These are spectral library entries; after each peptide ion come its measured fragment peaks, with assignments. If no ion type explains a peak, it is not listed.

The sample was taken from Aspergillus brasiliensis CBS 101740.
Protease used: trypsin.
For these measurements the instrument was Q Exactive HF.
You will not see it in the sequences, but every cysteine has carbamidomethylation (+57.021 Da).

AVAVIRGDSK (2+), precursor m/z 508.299
72.081;325 [immonium V] 84.081;253 [immonium K-17] 86.097;355 [immonium L/I] 129.102;486 [y1-18] 143.118;1000 [a2]
147.113;278 [y1] 171.112;595 [b2] 234.144;416 [y2] 242.149;201 [b3] 423.245;174 [y8^2+]
675.373;171 [y6] 774.444;148 [y7] 782.446;276 [b8] 845.481;671 [y8]
Estimated confidence: 0.99